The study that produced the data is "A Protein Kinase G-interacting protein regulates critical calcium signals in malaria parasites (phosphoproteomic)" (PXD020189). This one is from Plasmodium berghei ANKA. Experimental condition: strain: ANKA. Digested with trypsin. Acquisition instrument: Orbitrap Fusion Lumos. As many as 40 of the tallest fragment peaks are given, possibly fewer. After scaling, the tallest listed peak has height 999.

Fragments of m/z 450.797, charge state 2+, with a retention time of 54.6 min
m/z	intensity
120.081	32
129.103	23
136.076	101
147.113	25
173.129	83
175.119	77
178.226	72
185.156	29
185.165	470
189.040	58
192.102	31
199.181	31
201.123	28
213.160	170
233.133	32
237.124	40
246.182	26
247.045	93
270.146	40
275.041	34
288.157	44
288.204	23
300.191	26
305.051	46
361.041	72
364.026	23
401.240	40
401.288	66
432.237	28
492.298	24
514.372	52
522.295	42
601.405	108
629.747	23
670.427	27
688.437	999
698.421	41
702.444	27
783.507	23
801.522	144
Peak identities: 175.119 -> y1, 288.204 -> y2, 401.288 -> y3, 514.372 -> y4, 601.405 -> y5, 688.437 -> y6, 801.522 -> y7, 213.160 -> b2, 300.191 -> b3, 670.427 -> y6-18, 783.507 -> y7-18, 185.165 -> a2, 173.129 -> int LS-28, 201.123 -> int LS, 270.146 -> int LSS-18, 288.157 -> int LSS, 401.240 -> int LSSI
Potential peptides: {"VLSSIIIR": "99%"}
Chemical formula: C41H77N11O11; Calculated monoisotopic mass: 899.5804 Da; Cleavages seen: 7 of 7; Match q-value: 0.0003; Species: Plasmodium berghei; Precursor neutral mass: 899.579 Da; Residues whose order the peaks leave open: none